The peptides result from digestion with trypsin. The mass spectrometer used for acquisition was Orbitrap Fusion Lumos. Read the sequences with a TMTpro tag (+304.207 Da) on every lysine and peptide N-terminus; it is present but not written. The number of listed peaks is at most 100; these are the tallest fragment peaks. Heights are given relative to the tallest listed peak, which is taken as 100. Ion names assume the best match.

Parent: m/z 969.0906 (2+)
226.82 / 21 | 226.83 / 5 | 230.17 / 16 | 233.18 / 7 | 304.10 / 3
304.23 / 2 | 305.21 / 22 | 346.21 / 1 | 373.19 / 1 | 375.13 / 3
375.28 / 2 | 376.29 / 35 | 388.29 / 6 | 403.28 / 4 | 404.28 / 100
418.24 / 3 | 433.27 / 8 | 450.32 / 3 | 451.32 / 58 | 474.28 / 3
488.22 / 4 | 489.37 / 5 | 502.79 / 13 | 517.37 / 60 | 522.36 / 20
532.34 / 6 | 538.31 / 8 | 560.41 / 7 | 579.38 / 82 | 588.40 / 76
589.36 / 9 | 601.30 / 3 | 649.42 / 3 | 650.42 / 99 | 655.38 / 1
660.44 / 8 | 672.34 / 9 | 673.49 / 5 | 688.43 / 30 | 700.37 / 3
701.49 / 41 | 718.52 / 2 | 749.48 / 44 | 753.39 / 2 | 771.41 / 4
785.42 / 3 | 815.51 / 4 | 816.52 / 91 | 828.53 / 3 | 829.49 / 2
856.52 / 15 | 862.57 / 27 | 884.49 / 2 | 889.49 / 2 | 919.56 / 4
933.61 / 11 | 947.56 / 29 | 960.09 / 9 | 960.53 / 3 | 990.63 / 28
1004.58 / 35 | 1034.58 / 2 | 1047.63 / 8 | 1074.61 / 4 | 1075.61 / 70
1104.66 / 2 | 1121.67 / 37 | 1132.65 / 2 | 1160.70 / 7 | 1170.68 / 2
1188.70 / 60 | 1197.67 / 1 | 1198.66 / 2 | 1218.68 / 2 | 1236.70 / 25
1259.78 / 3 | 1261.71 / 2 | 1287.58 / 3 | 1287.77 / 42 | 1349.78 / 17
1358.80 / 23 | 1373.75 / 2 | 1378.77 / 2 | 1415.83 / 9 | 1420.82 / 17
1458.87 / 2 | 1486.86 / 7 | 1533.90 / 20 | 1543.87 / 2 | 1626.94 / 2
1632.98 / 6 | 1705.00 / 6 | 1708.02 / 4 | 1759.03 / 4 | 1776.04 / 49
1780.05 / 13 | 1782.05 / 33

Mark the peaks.
304.10,int. DMG
305.21,tag ion
373.19,int. MGAL
375.13,int. DMGA
376.29,a1
404.28,b1
451.32,y1
489.37,a2
517.37,b2
522.36,y2
560.41,a3
579.38,y3
588.40,b3
650.42,y4
673.49,a4
701.49,b4
749.48,y5
816.52,b5
862.57,y6
919.56,a6
933.61,y7
947.56,b6
960.09,precursor-H2O^2
990.63,y8
1004.58,b7
1075.61,b8
1121.67,y9
1160.70,a9
1170.68,b9-H2O
1188.70,b9
1218.68,y10-H2O
1236.70,y10
1287.77,b10
1349.78,y11
1358.80,b11
1415.83,b12
1420.82,y12
1458.87,a13
1486.86,b13
1533.90,y13

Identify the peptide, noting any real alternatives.
VLALDMGALVAGAK
Est. probability: 99%

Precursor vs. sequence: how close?
The calculated value is m/z 969.0911, and the resulting error is -0.5 ppm.

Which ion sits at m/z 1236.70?
That's y10 at m/z 1236.70, in other words the last 10 residues (DMGALVAGAK), charge 1+.

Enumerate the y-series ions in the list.
y1, y2, y3, y4, y5, y6, y7, y8, y9, y10, y11, y12 and y13.

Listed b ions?
b1, b2, b3, b4, b5, b6, b7, b8, b9, b10, b11, b12 and b13.